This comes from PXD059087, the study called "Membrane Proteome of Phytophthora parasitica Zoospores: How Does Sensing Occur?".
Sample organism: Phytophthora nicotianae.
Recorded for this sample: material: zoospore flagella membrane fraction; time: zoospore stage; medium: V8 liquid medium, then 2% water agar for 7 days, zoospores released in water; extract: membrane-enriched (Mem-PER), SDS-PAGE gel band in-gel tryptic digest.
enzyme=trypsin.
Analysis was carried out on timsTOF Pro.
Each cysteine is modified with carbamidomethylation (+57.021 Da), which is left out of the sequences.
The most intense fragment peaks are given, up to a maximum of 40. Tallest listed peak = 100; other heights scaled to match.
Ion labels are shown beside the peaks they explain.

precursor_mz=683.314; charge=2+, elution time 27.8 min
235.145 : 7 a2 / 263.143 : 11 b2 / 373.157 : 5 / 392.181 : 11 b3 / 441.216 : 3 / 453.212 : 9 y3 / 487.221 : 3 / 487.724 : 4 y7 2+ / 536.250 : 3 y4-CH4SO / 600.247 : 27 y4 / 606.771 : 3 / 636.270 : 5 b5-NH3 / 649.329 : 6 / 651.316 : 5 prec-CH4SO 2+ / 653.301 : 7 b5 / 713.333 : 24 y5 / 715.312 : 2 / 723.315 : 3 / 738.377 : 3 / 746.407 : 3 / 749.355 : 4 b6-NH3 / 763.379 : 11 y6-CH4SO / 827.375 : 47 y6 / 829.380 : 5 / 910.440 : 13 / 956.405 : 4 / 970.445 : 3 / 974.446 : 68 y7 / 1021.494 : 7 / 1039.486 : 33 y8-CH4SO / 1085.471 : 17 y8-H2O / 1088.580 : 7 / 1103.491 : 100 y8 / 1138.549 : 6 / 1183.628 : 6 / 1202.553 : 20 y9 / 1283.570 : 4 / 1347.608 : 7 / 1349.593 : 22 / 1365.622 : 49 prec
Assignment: YVEFNIM[+15.9949]YDR
How sure: confident
PTMs: oxidation on M7 | Matched intensity: 80% | Backbone bonds with an ion: 7 of 9 | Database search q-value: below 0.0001 | Measured neutral mass: 1364.613 Da | Stretches of unproven order: Y8-R10